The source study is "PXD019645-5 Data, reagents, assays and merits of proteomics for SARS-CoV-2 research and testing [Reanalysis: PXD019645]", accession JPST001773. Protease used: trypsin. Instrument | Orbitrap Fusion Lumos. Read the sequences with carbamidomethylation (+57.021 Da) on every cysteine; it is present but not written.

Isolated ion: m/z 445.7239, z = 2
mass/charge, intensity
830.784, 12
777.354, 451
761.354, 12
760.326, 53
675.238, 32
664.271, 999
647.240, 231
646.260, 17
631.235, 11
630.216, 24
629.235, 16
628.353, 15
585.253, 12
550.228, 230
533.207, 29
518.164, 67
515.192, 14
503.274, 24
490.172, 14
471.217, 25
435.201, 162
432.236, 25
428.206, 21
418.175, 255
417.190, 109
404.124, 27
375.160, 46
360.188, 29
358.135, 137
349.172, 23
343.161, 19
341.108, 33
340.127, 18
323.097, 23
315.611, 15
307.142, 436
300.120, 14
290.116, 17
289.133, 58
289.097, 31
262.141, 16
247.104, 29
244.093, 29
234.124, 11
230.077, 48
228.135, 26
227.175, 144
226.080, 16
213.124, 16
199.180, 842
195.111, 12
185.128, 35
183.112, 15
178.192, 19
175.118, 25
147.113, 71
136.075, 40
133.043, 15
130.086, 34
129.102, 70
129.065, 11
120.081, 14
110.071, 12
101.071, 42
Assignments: y1 = 147.113, y2 = 307.142, y3 = 435.201, y4 = 550.228, y5 = 664.271, y6 = 777.354, b2 = 227.175, y1-H2O = 129.102, y1-NH3 = 130.086, y2-H2O = 289.133, y2-NH3 = 290.116, y3-H2O = 417.190, y3-NH3 = 418.175, y4-NH3 = 533.207, y5-H2O = 646.260, y5-NH3 = 647.240, y6-NH3 = 760.326, a2 = 199.180, int(LN) = 228.135, int(ND) = 230.077, int(DQ) = 244.093, int(QC) = 289.097, int(LND) = 343.161, int(NDQ) = 358.135, int(DQC) = 404.124, int(LNDQ) = 471.217, int(NDQC) = 518.164, immonium Q = 101.071, immonium C(cam) = 133.043
Candidates, best first:
- LLNDQCK, probability 99%
Modified residues: only the fixed ones
Calculated monoisotopic mass: 889.4328 Da
Precursor error: +0.6 ppm
Backbone bonds with an ion: 6 of 6